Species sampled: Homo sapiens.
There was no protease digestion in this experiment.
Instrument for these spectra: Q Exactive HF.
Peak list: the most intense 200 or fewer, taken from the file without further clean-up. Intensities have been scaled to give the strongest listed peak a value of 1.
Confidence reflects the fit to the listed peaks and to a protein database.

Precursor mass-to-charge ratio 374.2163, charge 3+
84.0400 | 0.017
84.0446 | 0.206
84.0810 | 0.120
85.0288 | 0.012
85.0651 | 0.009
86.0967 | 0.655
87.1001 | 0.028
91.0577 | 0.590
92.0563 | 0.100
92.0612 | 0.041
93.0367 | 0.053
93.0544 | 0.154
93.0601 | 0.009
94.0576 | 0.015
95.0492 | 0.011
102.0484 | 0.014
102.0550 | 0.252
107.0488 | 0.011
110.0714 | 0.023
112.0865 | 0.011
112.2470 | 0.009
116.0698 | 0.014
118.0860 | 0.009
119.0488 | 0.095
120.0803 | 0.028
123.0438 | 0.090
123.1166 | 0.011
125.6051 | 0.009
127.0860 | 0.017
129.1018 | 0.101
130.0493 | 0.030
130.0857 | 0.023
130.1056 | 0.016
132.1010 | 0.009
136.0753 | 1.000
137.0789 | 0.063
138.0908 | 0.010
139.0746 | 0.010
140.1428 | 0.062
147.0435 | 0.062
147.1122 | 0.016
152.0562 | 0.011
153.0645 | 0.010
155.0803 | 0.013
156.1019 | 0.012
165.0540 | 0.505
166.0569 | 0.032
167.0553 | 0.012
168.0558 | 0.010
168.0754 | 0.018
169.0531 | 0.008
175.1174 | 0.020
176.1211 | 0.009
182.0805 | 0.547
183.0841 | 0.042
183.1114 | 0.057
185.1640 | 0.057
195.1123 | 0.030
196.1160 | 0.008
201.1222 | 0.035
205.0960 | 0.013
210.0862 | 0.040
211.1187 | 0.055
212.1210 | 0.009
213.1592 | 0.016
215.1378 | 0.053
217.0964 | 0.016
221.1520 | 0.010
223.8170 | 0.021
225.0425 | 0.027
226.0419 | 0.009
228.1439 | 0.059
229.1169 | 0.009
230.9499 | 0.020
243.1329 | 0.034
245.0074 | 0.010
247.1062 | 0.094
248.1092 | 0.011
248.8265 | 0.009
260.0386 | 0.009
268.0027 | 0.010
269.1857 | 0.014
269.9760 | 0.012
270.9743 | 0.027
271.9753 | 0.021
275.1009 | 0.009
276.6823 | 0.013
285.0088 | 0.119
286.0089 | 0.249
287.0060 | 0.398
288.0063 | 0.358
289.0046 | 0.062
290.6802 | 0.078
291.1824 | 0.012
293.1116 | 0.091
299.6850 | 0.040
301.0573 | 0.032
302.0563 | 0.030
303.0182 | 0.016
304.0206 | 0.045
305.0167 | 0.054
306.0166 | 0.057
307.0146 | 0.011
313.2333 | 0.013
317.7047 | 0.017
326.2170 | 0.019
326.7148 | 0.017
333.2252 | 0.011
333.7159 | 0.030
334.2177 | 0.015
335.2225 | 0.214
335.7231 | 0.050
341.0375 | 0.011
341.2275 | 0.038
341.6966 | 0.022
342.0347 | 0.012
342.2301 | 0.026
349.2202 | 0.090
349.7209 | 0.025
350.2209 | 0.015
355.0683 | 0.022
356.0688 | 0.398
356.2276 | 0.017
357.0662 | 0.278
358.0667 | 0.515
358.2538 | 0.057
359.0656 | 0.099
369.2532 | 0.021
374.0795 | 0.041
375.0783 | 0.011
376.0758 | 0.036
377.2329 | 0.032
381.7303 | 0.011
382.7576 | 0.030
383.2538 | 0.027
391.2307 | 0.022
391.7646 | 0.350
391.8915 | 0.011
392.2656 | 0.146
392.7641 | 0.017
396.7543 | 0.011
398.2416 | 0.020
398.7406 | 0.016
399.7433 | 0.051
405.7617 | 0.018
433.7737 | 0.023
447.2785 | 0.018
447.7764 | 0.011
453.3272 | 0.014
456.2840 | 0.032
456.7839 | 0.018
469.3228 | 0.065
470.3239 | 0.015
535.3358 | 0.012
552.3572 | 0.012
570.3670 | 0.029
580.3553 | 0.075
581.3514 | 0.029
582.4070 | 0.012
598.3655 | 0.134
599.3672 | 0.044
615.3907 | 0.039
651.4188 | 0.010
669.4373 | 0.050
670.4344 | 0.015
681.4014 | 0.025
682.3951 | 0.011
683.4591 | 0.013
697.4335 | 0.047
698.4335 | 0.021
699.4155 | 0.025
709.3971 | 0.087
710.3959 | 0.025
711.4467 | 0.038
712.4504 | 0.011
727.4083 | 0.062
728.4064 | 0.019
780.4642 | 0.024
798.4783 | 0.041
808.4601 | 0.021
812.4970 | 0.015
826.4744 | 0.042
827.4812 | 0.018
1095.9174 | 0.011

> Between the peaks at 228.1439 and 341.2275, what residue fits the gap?
The peaks are 113.0836 apart, matching leucine or isoleucine (L/I) with residue mass 113.0841.

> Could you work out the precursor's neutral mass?
That works out to 1119.627 Da: (m/z − 1.00728) × 3.

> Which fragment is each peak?
182.0805 (y1 +Y) | 228.1439 (b2 +AR) | 341.2275 (b3 +L) | 469.3228 (b4 +K) | 598.3655 (b5 +E) | 299.6850 (b5^2+) | 697.4335 (b6 +V) | 349.2202 (b6^2+) | 405.7617 (b7^2+ +L) | 293.1116 (y2-H2O) | 211.1187 (b2-NH3) | 580.3553 (b5-H2O) | 290.6802 (b5-H2O^2+) | 396.7543 (b7-H2O^2+) | 313.2333 (a3) | 570.3670 (a5) | 669.4373 (a6) | 84.0446 (Imm-E-H2O) | 84.0810 (Imm-K-NH3) | 86.0967 (Imm-L/I) | 102.0550 (Imm-E) | 112.0865 (Imm-R-NH3) | 136.0753 (Imm-Y) | 87.1001 (Imm-L/I 13C) | 137.0789 (Imm-Y 13C) | 183.0841 (y1 13C) | 212.1210 (b2-NH3 13C) | 291.1824 (b5-H2O^2+ 13C) | 349.7209 (b6^2+ 13C) | 350.2209 (b6^2+ 13C2) | 470.3239 (b4 13C) | 599.3672 (b5 13C) | 670.4344 (a6 13C) | 698.4335 (b6 13C)

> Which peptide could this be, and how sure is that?
ARLKEVLEY (very strong)

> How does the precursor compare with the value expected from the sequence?
Theoretical m/z 374.2169; mass error -1.5 ppm.

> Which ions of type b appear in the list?
b2, b3, b4, b5, b6 and b7.

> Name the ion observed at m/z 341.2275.
m/z 341.2275 corresponds to b3, i.e. the first 3 residues (ARL), charge 1+.